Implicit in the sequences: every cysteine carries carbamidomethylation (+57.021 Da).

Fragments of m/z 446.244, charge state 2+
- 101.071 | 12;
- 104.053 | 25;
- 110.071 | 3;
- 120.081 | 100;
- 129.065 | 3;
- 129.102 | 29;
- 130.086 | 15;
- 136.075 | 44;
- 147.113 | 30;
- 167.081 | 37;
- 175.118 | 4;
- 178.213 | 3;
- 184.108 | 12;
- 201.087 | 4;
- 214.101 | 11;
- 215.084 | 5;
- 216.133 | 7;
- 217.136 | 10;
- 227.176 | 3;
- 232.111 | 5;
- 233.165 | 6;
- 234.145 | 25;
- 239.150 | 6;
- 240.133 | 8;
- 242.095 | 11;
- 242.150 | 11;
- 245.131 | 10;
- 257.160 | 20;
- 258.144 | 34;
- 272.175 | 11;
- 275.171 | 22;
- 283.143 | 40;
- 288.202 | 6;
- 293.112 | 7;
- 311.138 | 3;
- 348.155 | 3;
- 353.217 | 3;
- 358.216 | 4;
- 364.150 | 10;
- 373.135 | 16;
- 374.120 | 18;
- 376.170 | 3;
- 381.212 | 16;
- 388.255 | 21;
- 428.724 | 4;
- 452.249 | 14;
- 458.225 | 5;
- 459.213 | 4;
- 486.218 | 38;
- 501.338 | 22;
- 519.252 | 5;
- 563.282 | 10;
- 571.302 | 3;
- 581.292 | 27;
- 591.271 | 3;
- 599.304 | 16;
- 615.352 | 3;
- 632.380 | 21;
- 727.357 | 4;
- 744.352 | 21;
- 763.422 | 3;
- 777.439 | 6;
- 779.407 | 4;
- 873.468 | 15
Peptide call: QMMLIQK (0.99)
Molecular formula: C38H70N10O10S2
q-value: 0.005
Fragment ions: 101.071 is a1; 104.053 is imm M; 129.102 is y1-H2O; 130.086 is y1-NH3; 147.113 is y1; 232.111 is a2; 242.095 is b2-H2O; 257.160 is y2-H2O; 258.144 is y2-NH3; 275.171 is y2; 358.216 is MLI internal; 373.135 is b3-H2O; 374.120 is b3-NH3; 376.170 is MML internal; 388.255 is y3; 486.218 is b4-H2O; 501.338 is y4; 599.304 is b5-H2O; 615.352 is y5-NH3; 632.380 is y5; 727.357 is b6-H2O; 763.422 is y6

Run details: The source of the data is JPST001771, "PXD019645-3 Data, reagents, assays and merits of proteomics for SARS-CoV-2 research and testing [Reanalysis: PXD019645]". The sample: material: cells. Enzymatic digestion was performed using trypsin. Tandem mass spectra were obtained on Orbitrap Fusion Lumos.